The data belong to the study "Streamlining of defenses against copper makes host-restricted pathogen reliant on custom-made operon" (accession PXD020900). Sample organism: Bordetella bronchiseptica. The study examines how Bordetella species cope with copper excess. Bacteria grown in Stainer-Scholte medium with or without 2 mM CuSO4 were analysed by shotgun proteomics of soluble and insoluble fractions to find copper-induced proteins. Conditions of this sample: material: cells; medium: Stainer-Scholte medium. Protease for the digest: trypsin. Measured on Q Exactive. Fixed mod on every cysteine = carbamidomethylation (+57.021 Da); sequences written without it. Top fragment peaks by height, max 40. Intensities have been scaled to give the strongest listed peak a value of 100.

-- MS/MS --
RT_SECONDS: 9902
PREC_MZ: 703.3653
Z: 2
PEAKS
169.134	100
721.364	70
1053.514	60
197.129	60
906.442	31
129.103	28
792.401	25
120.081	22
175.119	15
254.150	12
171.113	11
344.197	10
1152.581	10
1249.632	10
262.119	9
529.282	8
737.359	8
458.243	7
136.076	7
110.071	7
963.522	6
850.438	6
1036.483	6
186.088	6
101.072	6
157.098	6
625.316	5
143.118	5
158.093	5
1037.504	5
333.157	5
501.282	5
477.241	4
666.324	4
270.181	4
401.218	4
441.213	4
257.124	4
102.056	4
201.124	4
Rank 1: GVPVFNAPFSNTR (very high)
PTMs: none
Mass error: +0.7 ppm
Cleavages seen: 8 of 12
Protein match: 2-oxoglutarate reductase (serA, A0ABR4RI45)
Protein positions: 89-101
Species: Bordetella bronchiseptica
Residues whose order the peaks leave open: G1-V2, P8-F9, S10-T12
Identified fragments:
* 120.081 = imm(F)
* 129.103 = a2+
* 157.098 = b2+
* 158.093 = y1-NH3+
* 169.134 = internal-VP-CO
* 175.119 = y1+
* 186.088 = internal-NA
* 197.129 = internal-VP
* 254.150 = b3+
* 262.119 = internal-FN
* 333.157 = internal-FNA
* 344.197 = internal-PVF
* 458.243 = internal-PVFN
* 477.241 = y4+
* 625.316 = y11++
* 721.364 = y6+
* 792.401 = y7+
* 906.442 = y8+
* 1036.483 = y9-NH3+
* 1053.514 = y9+
* 1152.581 = y10+
* 1249.632 = y11+